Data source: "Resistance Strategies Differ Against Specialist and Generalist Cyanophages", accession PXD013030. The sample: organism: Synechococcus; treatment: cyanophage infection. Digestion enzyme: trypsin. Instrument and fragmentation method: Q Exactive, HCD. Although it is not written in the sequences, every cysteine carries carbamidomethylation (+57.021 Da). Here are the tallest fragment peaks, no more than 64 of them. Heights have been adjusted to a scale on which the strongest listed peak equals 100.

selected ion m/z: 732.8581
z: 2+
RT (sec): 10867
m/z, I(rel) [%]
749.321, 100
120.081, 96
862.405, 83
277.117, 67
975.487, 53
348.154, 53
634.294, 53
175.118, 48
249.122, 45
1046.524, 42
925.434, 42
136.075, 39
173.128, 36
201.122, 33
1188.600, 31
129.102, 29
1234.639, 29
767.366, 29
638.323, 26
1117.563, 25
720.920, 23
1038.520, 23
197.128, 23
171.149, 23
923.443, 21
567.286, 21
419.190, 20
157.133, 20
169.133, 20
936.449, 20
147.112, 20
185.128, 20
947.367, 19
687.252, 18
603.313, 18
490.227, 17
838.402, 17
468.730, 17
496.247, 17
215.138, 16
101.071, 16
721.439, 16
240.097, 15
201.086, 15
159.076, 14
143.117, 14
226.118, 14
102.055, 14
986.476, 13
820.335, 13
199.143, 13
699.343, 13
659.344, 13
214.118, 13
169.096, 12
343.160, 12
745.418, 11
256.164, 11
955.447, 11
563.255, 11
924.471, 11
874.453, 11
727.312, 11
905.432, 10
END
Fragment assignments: y1 +R at 175.12, y4 +CLD at 563.26, y5 +A at 634.29, y6 +N[+0.9840] at 749.32, y7 +L at 862.41, y8 +L at 975.49, y9 +A at 1046.52, y10 +A at 1117.56, y11 +A at 1188.60, b2 +FE at 277.12, b3 +A at 348.15, b4 +A at 419.19, b5 +A at 490.23, b6 +L at 603.31, a2 at 249.12, int. AL-CO at 157.13, int. AL at 185.13, int. EA at 201.09, int. AAA at 214.12, int. AAL at 256.16, int. EAAA at 343.16, imm E at 102.06, imm F at 120.08
Putative IDs:
#1 FEAAALLN[+0.9840]ACLDR	confident, 99%
PTMs: deamidation on N8 | Elemental formula: C63H101N17O21S | Calculated monoisotopic mass: 1463.7079 Da | Matched intensity: 52% | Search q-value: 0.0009